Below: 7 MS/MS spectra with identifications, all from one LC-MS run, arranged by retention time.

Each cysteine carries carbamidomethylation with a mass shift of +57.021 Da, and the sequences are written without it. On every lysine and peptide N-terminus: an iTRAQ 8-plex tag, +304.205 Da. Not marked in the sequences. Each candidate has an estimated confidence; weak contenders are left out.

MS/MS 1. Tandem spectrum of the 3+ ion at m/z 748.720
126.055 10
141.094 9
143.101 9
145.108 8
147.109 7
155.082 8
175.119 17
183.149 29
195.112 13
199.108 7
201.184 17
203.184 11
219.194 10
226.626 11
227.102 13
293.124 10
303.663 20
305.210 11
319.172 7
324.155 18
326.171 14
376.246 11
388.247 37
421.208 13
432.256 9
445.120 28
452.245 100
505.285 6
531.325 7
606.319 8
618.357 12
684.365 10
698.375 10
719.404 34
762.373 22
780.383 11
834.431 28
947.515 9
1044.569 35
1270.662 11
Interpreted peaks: 175.119 (y1 +R), 319.172 (y3 +SG), 432.256 (y4 +I), 531.325 (y5 +V), 618.357 (y6 +S), 719.404 (y7 +T), 834.431 (y8 +D), 947.515 (y9 +I), 1044.569 (y10 +P), 1270.662 (y12 +PE), 684.365 (y13 2+ +P), 452.245 (b1 +M(ox)), 606.319 (b3 +PG), 780.383 (b5 +SS), 762.373 (b5-H2O), 155.082 (int. PG), 195.112 (int. PP), 199.108 (int. PE-CO), 227.102 (int. PE), 324.155 (int. PPE), 326.171 (int. PID), 421.208 (int. PPPE), 305.210 (whole tag)
Assignment: M(ox)PGSSPPPEPIDTSVISGR [high]
PTMs: oxidation on M1
Chemical formula: C89[13C]7H158N25[15N]O33S
Residues whose order the peaks leave open: P2-G3, P8-E9, S17-G18

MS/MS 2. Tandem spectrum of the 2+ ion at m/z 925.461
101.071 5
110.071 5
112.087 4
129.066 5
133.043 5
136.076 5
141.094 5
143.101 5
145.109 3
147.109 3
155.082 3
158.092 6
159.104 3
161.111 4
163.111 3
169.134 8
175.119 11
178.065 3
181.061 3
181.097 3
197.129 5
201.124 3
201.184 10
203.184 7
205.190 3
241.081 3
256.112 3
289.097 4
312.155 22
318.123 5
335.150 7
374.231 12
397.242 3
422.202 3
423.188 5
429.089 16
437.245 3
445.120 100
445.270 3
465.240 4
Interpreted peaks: 175.119 (y1 +R), 335.150 (y2 +C), 465.240 (b1 +C), 158.092 (y1-NH3), 318.123 (y2-NH3), 437.245 (a1), 101.071 (immonium Q), 112.087 (immonium R-NH3), 133.043 (immonium C(cam))
Assignment: CQPVDLLGAQECR [fairly high]
PTMs: only the fixed ones
Chemical formula: C69[13C]7H128N23[15N]O25S2
Residues whose order the peaks leave open: Q2-E11

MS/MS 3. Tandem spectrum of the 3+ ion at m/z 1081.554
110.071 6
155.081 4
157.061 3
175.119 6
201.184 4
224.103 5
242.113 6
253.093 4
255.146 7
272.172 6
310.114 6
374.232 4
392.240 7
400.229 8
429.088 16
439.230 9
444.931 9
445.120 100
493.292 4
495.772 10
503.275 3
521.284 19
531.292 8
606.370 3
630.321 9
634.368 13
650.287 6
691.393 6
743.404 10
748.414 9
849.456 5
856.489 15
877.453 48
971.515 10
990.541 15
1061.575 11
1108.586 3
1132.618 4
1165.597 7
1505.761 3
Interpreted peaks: 175.119 (y1 +R), 272.172 (y2 +P), 400.229 (y3 +Q), 630.321 (y5 +TE), 743.404 (y6 +I), 856.489 (y7 +I), 971.515 (y8 +D), 1165.597 (y10 +GH), 1505.761 (y14), 392.240 (b1 +S), 521.284 (b2 +E), 634.368 (b3 +I), 691.393 (b4 +G), 748.414 (b5 +G), 877.453 (b6 +E), 990.541 (b7 +L), 1061.575 (b8 +A), 1132.618 (b9 +A), 255.146 (y2-NH3), 503.275 (b2-H2O), 493.292 (a2), 606.370 (a3), 849.456 (a6), 155.081 (int. PG), 224.103 (int. PGS-H2O), 242.113 (int. PGS), 253.093 (int. HD), 310.114 (int. GHD), 110.071 (immonium H)
Assignment: SEIGGELAASSSGVSTPGSVGHDIITEQPR [high]
PTMs: only the fixed ones
Chemical formula: C129[13C]7H224N39[15N]O51
Residues whose order the peaks leave open: S10-T16, P17-V20, G21-H22, T26-E27

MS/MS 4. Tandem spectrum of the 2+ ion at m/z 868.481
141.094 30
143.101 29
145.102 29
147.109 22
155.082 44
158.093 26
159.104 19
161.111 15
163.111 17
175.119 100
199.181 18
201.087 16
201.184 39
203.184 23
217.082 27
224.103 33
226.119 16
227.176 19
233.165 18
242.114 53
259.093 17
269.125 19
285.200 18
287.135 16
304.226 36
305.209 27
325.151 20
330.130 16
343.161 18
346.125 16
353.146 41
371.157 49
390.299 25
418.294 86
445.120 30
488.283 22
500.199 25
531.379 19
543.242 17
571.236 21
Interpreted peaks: 175.119 (y1 +R), 488.283 (y4 +AIE), 418.294 (b1 +I), 531.379 (b2 +L), 158.093 (y1-NH3), 287.135 (y2-NH3), 390.299 (a1), 224.103 (int. PGS-H2O), 226.119 (int. APG), 242.114 (int. PGS), 330.130 (int. EEA), 346.125 (int. SEE), 371.157 (int. PGSE), 500.199 (int. PGSEE), 571.236 (int. PGSEEA), 305.209 (whole tag)
Assignment: ILFAPGSEEAIER [fairly high]
PTMs: only the fixed ones
Chemical formula: C71[13C]7H126N19[15N]O24
Residues whose order the peaks leave open: F3-E9, A10-E12

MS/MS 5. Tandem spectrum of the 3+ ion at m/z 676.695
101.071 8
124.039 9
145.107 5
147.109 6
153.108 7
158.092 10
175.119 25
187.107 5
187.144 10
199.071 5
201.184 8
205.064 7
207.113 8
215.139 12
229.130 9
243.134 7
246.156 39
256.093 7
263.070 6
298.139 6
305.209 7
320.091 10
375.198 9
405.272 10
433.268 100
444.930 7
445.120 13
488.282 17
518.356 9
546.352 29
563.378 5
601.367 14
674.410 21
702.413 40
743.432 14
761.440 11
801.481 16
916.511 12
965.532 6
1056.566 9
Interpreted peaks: 175.119 (y1 +R), 246.156 (y2 +A), 375.198 (y3 +E), 488.282 (y4 +L), 601.367 (y5 +L), 702.413 (y6 +T), 801.481 (y7 +V), 916.511 (y8 +D), 433.268 (b1 +Q), 546.352 (b2 +L), 674.410 (b3 +Q), 761.440 (b4 +S), 965.532 (b6 +FG), 158.092 (y1-NH3), 229.130 (y2-NH3), 1056.566 (y10-CH4SO), 743.432 (b4-H2O), 405.272 (a1), 518.356 (a2), 187.144 (int. TL-CO), 205.064 (int. GM(ox)), 215.139 (int. TL), 243.134 (int. LE), 263.070 (int. M(ox)D), 320.091 (int. GM(ox)D), 101.071 (immonium Q), 305.209 (whole tag)
Assignment: QLQSFGM(ox)DVTLLEAR [high]
PTMs: oxidation on M7
Chemical formula: C81[13C]7H146N23[15N]O28S
Residues whose order the peaks leave open: F5-G6

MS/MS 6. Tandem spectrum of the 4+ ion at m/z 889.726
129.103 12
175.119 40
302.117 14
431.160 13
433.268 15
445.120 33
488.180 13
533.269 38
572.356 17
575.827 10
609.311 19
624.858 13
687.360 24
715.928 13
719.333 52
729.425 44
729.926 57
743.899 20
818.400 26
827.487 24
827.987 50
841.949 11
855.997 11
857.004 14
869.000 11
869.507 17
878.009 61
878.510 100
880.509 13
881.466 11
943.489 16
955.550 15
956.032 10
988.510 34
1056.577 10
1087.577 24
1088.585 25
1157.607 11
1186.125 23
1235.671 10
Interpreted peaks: 175.119 (y1 +R), 533.269 (y5), 719.333 (y7 +GE), 818.400 (y8 +V), 988.510 (y10 +VA), 1087.577 (y11 +V), 433.268 (b1 +Q), 881.466 (b5), 575.827 (b7 2+ +RL), 729.425 (b10 2+ +PPL), 827.487 (b12 2+ +PV), 878.009 (b13 2+ +T), 869.000 (b13-H2O 2+), 302.117 (int. PGM(ox)), 431.160 (int. PGM(ox)E), 488.180 (int. PGM(ox)EG), 729.926 (b10 2+ isotope), 869.507 (b13-H2O 2+ isotope), 878.510 (b13 2+ isotope), 1088.585 (y11 isotope)
Assignment: QGLYDRLPPLPVTPGM(ox)EGAGVVVAVGEGVSDR [fairly high]
PTMs: oxidation on M16
Chemical formula: C149[13C]7H255N42[15N]O49S
Residues whose order the peaks leave open: G2-D5, R6-L7, P8-L10, P11-V12, P14-V21, V23-A24, G26-E27, G28-D31

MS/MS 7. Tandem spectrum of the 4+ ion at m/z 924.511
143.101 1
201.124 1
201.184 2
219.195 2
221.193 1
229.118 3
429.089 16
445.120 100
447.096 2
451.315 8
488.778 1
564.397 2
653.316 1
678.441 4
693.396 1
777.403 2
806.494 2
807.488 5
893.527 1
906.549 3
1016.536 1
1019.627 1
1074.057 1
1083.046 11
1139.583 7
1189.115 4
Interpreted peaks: 451.315 (y1 +K), 564.397 (y2 +L), 678.441 (y3 +N), 807.488 (y4 +E), 906.549 (y5 +V), 1019.627 (y6 +I), 693.396 (b4), 806.494 (b5 +L), 893.527 (b6 +S), 1083.046 (b19 2+), 1139.583 (b20 2+ +L), 1189.115 (b21 2+ +V), 1016.536 (b18-H2O 2+), 1074.057 (b19-H2O 2+)
Assignment: TLSSLSTSTDAASVVHSTDLVVEAIVENLK [fairly high]
PTMs: only the fixed ones
Chemical formula: C146[13C]14H272N40[15N]2O56
Residues whose order the peaks leave open: T1-S4, T7-D19, V22-A24

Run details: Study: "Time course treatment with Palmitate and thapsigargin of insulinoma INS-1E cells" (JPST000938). Sample organism: Rattus rattus. The protease here was trypsin. Setup: LTQ Orbitrap Velos, HCD.